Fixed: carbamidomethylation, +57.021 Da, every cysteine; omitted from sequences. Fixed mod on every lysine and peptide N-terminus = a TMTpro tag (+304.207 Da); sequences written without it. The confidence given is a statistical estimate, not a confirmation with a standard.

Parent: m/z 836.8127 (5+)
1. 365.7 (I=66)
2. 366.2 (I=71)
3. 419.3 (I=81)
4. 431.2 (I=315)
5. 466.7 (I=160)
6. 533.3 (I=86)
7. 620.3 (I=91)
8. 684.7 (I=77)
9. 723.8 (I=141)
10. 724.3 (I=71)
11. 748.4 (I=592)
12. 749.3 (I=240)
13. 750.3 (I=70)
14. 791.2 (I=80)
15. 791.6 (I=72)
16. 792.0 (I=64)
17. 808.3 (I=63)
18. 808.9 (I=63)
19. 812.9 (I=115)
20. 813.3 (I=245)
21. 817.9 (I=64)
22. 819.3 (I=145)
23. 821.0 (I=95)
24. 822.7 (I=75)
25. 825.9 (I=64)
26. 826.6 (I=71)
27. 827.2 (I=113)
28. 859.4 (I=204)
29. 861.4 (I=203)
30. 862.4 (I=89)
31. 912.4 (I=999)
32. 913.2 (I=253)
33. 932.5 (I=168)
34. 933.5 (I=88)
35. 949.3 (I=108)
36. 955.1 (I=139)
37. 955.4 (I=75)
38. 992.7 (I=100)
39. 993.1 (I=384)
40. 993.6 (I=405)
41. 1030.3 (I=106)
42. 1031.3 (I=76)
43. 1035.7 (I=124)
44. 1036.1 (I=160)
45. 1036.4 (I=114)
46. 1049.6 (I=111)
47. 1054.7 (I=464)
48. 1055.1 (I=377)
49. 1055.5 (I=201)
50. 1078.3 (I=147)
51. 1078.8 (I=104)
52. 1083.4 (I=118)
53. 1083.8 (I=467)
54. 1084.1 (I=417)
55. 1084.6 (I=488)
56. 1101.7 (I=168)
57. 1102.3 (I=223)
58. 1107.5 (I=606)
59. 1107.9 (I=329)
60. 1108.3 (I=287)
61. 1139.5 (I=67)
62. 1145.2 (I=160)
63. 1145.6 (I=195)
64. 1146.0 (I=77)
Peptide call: NNSQIASGQNQPQAAAGSHQLSM[Oxidation]GQPHNAAGPSPHTLR [0.90]
Modifications: oxidation on M23; Error: -1.6 ppm; Share of listed intensity explained: 38%; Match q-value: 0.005; Order not shown by the fragments: P12-H19, Q20-R38
Peak identities:
* 419.3 = b1
* 533.3 = b2
* 620.3 = b3
* 748.4 = b4
* 749.3 = b4 M+1
* 861.4 = b5
* 862.4 = b5 M+1
* 912.4 = y27³⁺
* 932.5 = b6
* 933.5 = b6 M+1
* 955.1 = y28³⁺
* 993.1 = y29³⁺
* 1035.7 = y30³⁺
* 1054.7 = y31³⁺
* 1083.4 = b19²⁺
* 1107.5 = y33³⁺
* 1145.2 = y34³⁺

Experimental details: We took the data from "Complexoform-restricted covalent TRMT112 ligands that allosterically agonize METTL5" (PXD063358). The specimen is from Homo sapiens. Ramos cells treated with competitors (50 µM, 3 h) then alkyne probes (10 µM, 1 h); lysate click-conjugated to biotin-azide, streptavidin-enriched, on-bead trypsin digest, TMT labelled, fractionated; C18 nanoLC, Orbitrap MS3-based TMT quantification. Sample details: strain: Ramos; material: cells; extract: streptavidin enrichment of probe-labelled proteins (protein-directed ABPP); method: TMT multiplex, MS3, Orbitrap; multiplexed conditions: DMSO or competitors FWG-1A, FWG-1B, FWG-2A, FWG-2B (50 µM, 3 h) followed by alkyne probes FWG-3A, FWG-3B, FWG-4A, FWG-4B (10 µM, 1 h); fraction: 07. The protein sample was treated with trypsin for digestion. Acquired with CID fragmentation. Fragment tolerance: 0.5 m/z.